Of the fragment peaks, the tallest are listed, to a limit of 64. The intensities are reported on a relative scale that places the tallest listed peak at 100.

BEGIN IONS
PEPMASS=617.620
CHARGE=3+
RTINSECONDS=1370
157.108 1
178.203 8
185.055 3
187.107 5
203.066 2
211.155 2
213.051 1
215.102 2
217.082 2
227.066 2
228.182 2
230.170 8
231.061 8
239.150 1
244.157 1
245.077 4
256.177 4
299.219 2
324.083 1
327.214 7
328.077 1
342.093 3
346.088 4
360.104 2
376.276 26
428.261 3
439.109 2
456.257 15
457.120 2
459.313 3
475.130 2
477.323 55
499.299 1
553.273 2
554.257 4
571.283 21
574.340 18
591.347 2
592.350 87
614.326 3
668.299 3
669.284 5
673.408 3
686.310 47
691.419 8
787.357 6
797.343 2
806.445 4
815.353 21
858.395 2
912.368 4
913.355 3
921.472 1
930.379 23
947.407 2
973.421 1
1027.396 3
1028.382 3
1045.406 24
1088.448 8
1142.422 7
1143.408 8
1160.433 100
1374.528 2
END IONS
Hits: {"RVAEDDEDDDVDTK(+229.16)": 0.99}
Modified residues: a TMT 6/10/11-plex tag on K14 | Elemental formula: C71[13C]4H120N19[15N]O34 | Theoretical neutral mass: 1849.8380 Da | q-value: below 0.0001
Ion assignments: 1160.433 = b10, 592.350 = y3, 477.323 = y2, 686.310 = b6, 376.276 = y1, 1045.406 = b9, 930.379 = b8, 571.283 = b5, 815.353 = b7, 574.340 = y3-18, 456.257 = b4, 230.170 = whole tag, 231.061 = int. DD, 691.419 = y4, 1143.408 = b10-17, 327.214 = b3, 1142.422 = b10-18, 787.357 = a7, 187.107 = int. DV-28, 669.284 = b6-17, 245.077 = int. ED, 256.177 = b2, 554.257 = b5-17, 346.088 = int. DDD, 912.368 = b8-18, 806.445 = y5, 668.299 = b6-18, 913.355 = b8-17, 1028.382 = b9-17, 342.093 = int. EDD-18, 428.261 = a4, 1027.396 = b9-18, 673.408 = y4-18, 459.313 = y2-18, 797.343 = b7-18, 360.104 = int. EDD, 227.066 = int. ED-18, 215.102 = int. DV, 203.066 = int. DD-28, 228.182 = a2, 299.219 = a3, 217.082 = int. DT, 475.130 = int. DDED, 1374.528 = b12, 553.273 = b5-18, 239.150 = b2-17, 921.472 = y6

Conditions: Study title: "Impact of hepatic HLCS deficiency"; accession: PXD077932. The biological material was derived from Mus musculus. The sample: run type: fraction series; material: liver; genotype: Hlcs floxed; time: 24 h fasted; tmt mix: eGFP-injected control and iCre-injected Hlcs liver knockout; fraction: 3. Digest: trypsin. Precursors were fragmented using HCD; instrument: Orbitrap Fusion Lumos.